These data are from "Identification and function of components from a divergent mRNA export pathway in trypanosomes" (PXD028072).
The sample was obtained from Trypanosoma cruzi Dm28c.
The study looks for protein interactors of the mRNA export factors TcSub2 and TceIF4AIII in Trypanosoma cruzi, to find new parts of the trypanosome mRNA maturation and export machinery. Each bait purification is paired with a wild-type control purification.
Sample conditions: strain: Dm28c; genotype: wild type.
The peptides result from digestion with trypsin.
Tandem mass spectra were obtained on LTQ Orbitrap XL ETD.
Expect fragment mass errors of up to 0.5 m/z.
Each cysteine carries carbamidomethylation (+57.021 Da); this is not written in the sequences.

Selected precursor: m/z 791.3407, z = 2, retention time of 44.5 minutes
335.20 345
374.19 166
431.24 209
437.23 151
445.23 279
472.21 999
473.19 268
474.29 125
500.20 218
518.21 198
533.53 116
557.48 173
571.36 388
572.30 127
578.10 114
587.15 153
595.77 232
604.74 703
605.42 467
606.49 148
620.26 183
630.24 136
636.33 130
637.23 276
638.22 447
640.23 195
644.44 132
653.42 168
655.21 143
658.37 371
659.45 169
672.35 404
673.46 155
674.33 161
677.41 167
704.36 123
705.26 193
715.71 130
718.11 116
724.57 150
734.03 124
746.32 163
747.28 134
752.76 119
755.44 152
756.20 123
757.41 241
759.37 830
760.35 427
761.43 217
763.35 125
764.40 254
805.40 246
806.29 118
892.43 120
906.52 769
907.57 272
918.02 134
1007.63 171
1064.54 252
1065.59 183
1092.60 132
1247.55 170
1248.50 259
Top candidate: (pyro)-QFDGSGTFSTVHCR [near certain]
Modified residues: cyclisation to pyroglutamate on the N-terminus
Elemental formula: C67H96N20O23S
Calculated monoisotopic mass: 1580.6678 Da
Share of listed intensity explained: 54%
Source protein: Mitochondrial RNA binding complex 1 subunit (TCDM_03925, V5BHU4)
Protein positions: 507-520
Measured neutral mass: 1580.667 Da
Stretches of unproven order: Q1-D3, C13-R14
Fragment assignments:
335.20 345 y2
374.19 166 b3
431.24 209 b4
437.23 151 unassigned
445.23 279 unassigned
472.21 999 y3
473.19 268 y3 M+1
474.29 125 unassigned
500.20 218 b5-H2O
518.21 198 b5
533.53 116 unassigned
557.48 173 unassigned
571.36 388 y4
572.30 127 y4 M+1
578.10 114 unassigned
587.15 153 unassigned
595.77 232 unassigned
604.74 703 y11²⁺
605.42 467 unassigned
606.49 148 unassigned
620.26 183 unassigned
630.24 136 unassigned
636.33 130 unassigned
637.23 276 unassigned
638.22 447 unassigned
640.23 195 unassigned
644.44 132 unassigned
653.42 168 unassigned
655.21 143 unassigned
658.37 371 b7-H2O
659.45 169 b7-H2O M+1
672.35 404 y5
673.46 155 y5 M+1
674.33 161 unassigned
677.41 167 unassigned
704.36 123 unassigned
705.26 193 unassigned
715.71 130 unassigned
718.11 116 unassigned
724.57 150 unassigned
734.03 124 unassigned
746.32 163 unassigned
747.28 134 unassigned
752.76 119 unassigned
755.44 152 unassigned
756.20 123 unassigned
757.41 241 unassigned
759.37 830 y6
760.35 427 y6 M+1
761.43 217 unassigned
763.35 125 unassigned
764.40 254 unassigned
805.40 246 b8-H2O
806.29 118 unassigned
892.43 120 b9-H2O
906.52 769 y7
907.57 272 y7 M+1
918.02 134 unassigned
1007.63 171 y8
1064.54 252 y9
1065.59 183 y9 M+1
1092.60 132 b11-H2O
1247.55 170 b12
1248.50 259 unassigned